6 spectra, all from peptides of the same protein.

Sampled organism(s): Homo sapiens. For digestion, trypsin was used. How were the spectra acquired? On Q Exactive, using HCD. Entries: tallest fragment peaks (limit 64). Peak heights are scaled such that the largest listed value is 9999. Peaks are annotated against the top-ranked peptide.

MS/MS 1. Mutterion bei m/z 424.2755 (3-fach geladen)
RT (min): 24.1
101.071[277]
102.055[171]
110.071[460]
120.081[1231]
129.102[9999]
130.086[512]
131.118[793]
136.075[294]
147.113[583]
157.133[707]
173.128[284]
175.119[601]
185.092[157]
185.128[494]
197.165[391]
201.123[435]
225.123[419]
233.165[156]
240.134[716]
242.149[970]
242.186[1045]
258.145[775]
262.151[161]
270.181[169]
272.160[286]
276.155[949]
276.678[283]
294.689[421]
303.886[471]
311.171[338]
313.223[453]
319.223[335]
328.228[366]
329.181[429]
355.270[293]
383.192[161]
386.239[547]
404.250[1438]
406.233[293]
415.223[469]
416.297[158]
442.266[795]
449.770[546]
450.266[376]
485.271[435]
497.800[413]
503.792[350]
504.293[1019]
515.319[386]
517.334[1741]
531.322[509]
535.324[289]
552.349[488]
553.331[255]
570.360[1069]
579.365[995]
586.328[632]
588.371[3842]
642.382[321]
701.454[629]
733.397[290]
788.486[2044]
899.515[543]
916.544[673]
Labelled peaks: 147.113 y1, 276.155 y2, 404.250 y3, 517.334 y4, 588.371 y5, 294.689 y5(2+), 701.454 y6, 788.486 y7, 916.544 y8, 515.319 y9(2+), 579.365 y10(2+), 242.186 b2, 355.270 b3, 570.360 b5, 129.102 y1-H2O, 130.086 y1-NH3, 258.145 y2-H2O, 386.239 y3-H2O, 899.515 y8-NH3, 449.770 y8-H2O(2+), 450.266 y8-NH3(2+), 233.165 b4-H2O(2+), 552.349 b5-H2O, 553.331 b5-NH3, 276.678 b5-H2O(2+), 157.133 int. IA-CO, 173.128 int. SI-CO, 185.128 int. IA, 201.123 int. SI, 242.149 int. IQ, 272.160 int. SIA, 311.171 int. IQS-H2O, 313.223 int. ALK, 329.181 int. IQS, 442.266 int. IQSI, 101.071 imm(Q), 102.055 imm(E)
Call: LKIQSIALKEK
Confidence in the match: 99%

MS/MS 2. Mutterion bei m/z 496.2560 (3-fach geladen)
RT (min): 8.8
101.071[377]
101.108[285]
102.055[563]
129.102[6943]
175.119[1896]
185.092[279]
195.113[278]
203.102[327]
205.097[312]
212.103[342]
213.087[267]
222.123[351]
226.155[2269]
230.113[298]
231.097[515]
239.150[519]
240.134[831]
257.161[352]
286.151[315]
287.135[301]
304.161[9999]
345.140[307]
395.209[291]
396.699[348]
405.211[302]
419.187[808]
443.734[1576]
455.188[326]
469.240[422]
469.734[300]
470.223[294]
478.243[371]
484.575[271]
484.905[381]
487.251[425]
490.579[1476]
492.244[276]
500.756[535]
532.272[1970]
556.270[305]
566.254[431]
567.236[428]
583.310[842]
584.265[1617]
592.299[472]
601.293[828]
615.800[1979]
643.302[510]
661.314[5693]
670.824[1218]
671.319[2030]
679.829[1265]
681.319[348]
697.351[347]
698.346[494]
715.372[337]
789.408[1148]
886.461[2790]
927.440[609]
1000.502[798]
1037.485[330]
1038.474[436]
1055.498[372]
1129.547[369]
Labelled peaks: 175.119 y1, 304.161 y2, 419.187 y3, 532.272 y4, 661.314 y5, 789.408 y6, 395.209 y6(2+), 886.461 y7, 443.734 y7(2+), 1000.502 y8, 500.756 y8(2+), 1129.547 y9, 615.800 y10(2+), 679.829 y11(2+), 257.161 b2, 487.251 b4, 601.293 b5, 698.346 b6, 478.243 b8(2+), 592.299 b10(2+), 286.151 y2-H2O, 287.135 y2-NH3, 643.302 y5-H2O, 492.244 y8-NH3(2+), 556.270 y9-H2O(2+), 670.824 y11-H2O(2+), 671.319 y11-NH3(2+), 239.150 b2-H2O, 240.134 b2-NH3, 469.240 b4-H2O, 470.223 b4-NH3, 584.265 b5-NH3, 681.319 b6-NH3, 405.211 b7-NH3(2+), 469.734 b8-NH3(2+), 101.108 a1, 490.579 p-NH3(3+), 203.102 int. TE-CO, 212.103 int. NP, 213.087 int. TE-H2O, 226.155 int. PK, 230.113 int. QT, 231.097 int. TE, 345.140 int. TEN, 583.310 int. PKELD, 101.071 imm(Q), 102.055 imm(E)
Call: KQTENPKELDER
Confidence in the match: 99%

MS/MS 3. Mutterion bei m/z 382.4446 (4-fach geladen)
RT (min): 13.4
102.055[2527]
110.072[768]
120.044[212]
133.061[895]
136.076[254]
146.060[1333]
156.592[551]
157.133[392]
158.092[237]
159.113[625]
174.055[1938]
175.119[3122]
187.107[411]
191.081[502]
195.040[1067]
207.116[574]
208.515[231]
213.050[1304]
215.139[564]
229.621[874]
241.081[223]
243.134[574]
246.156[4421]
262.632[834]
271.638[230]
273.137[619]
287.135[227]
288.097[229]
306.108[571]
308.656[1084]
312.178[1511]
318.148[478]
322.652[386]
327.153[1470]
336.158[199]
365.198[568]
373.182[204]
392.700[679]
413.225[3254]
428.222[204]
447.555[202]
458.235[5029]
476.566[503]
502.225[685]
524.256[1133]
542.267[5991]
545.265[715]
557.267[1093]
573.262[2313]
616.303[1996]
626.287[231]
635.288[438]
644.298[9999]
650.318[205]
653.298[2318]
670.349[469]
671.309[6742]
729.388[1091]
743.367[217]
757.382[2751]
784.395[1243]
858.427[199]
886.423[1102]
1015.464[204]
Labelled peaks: 175.119 y1, 312.178 y2, 156.592 y2(2+), 413.225 y3, 207.116 y3(2+), 542.267 y4, 271.638 y4(2+), 671.309 y5, 336.158 y5(2+), 784.395 y6, 392.700 y6(2+), 428.222 y7(2+), 447.555 y11(3+), 476.566 y12(3+), 187.107 b2, 743.367 b7, 158.092 y1-NH3, 524.256 y4-H2O, 262.632 y4-H2O(2+), 653.298 y5-H2O, 327.153 y5-H2O(2+), 159.113 a2, 373.182 int. SER, 502.225 int. SERE, 102.055 imm(E), 110.072 imm(H)
Call: VSEREAALEETHR
Confidence in the match: 99%

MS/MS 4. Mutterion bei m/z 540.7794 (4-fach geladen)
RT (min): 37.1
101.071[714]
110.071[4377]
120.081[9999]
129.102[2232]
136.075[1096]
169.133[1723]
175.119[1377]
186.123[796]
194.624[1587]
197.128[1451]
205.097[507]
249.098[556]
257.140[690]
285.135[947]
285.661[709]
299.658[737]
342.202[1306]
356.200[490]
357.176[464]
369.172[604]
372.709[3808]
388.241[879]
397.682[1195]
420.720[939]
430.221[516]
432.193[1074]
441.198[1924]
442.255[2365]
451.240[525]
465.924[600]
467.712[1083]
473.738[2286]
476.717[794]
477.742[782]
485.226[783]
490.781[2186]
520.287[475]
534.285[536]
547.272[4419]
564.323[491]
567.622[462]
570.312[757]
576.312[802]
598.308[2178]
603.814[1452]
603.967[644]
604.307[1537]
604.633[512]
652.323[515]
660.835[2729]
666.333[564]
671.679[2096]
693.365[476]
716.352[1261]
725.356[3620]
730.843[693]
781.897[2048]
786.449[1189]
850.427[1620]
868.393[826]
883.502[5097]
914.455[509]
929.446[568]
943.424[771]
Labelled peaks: 175.119 y1, 388.241 y3, 194.624 y3(2+), 372.709 y6(2+), 430.221 y7(2+), 473.738 y8(2+), 547.272 y9(2+), 603.814 y10(2+), 660.835 y11(2+), 725.356 y12(2+), 781.897 y13(2+), 850.427 y14(2+), 914.455 y15(2+), 671.679 y17(3+), 205.097 b2, 598.308 b5, 299.658 b5(2+), 356.200 b6(2+), 420.720 b7(2+), 477.742 b8(2+), 534.285 b9(2+), 929.446 y8-NH3, 652.323 y11-NH3(2+), 716.352 y12-H2O(2+), 570.312 a5, 186.123 int. GK, 357.176 int. IEN, 451.240 int. GKQH, 101.071 imm(Q), 110.071 imm(H), 120.081 imm(F)
Call: FGKQHIENLFSDLQDGRR
Confidence in the match: 99%

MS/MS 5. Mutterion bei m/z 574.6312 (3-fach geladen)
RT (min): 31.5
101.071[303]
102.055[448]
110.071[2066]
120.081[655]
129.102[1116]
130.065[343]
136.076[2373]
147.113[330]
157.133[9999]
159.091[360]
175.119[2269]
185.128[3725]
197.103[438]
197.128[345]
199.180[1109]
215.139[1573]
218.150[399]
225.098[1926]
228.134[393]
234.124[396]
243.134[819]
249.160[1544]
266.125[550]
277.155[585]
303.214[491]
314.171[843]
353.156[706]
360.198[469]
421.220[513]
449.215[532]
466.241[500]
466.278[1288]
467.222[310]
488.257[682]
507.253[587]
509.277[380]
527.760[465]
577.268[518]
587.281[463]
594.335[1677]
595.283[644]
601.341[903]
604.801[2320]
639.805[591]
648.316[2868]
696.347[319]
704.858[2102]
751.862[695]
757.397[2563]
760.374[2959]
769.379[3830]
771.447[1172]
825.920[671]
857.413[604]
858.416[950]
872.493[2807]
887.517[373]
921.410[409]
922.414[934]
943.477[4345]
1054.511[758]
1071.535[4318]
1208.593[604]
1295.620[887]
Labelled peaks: 175.119 y1, 303.214 y2, 466.278 y3, 594.335 y4, 757.397 y5, 943.477 y6, 1071.535 y7, 1208.593 y8, 604.801 y8(2+), 1295.620 y9, 648.316 y9(2+), 704.858 y10(2+), 769.379 y11(2+), 825.920 y12(2+), 185.128 b2, 314.171 b3, 1054.511 y7-NH3, 527.760 y7-NH3(2+), 639.805 y9-NH3(2+), 696.347 y10-NH3(2+), 760.374 y11-H2O(2+), 157.133 a2, 197.103 int. SH-CO, 215.139 int. LE-CO, 225.098 int. SH, 243.134 int. LE, 266.125 int. HQ, 353.156 int. SHQ, 466.241 int. ISHQ, 467.222 int. EISH, 101.071 imm(Q), 102.055 imm(E), 110.071 imm(H), 136.076 imm(Y), 159.091 imm(W)
Call: ALEISHQWYQYKR
Confidence in the match: 99%

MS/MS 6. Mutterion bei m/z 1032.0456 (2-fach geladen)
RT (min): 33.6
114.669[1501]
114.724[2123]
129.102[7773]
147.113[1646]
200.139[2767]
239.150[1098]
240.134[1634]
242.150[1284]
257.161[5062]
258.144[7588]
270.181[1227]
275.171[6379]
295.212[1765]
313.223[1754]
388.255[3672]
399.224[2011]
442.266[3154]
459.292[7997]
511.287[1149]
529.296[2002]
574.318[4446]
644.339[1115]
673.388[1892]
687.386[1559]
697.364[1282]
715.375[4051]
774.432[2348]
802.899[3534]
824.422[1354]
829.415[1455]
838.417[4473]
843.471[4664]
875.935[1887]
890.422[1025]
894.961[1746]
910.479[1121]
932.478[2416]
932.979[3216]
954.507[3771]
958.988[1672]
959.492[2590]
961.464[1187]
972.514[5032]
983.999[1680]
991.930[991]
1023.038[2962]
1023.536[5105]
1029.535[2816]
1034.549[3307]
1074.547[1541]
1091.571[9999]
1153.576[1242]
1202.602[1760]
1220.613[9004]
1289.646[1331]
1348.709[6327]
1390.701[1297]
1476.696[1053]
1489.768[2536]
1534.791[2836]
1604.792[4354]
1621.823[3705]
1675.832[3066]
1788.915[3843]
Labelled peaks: 147.113 y1, 275.171 y2, 388.255 y3, 459.292 y4, 574.318 y5, 673.388 y6, 774.432 y7, 1034.549 y9, 1091.571 y10, 1220.613 y11, 1348.709 y12, 1534.791 y13, 1621.823 y14, 875.935 y15(2+), 932.478 y16(2+), 200.139 b2, 313.223 b3, 442.266 b4, 529.296 b5, 715.375 b6, 843.471 b7, 972.514 b8, 1029.535 b9, 1289.646 b11, 1390.701 b12, 1489.768 b13, 1604.792 b14, 802.899 b14(2+), 1675.832 b15, 838.417 b15(2+), 1788.915 b16, 894.961 b16(2+), 958.988 b17(2+), 129.102 y1-H2O, 257.161 y2-H2O, 258.144 y2-NH3, 1074.547 y10-NH3, 1202.602 y11-H2O, 295.212 b3-H2O, 511.287 b5-H2O, 697.364 b6-H2O, 954.507 b8-H2O, 829.415 b15-H2O(2+), 687.386 a6, 1023.038 p-H2O(2+), 1023.536 p-NH3(2+), 242.150 int. IQ, 399.224 int. VDAI, 932.979 y16(2+) 13C, 959.492 b17(2+) 13C
Call: AKLESWKEGPYTVDAIQK
Confidence in the match: 99%

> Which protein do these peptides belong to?
Dystrophin (DMD, P11532).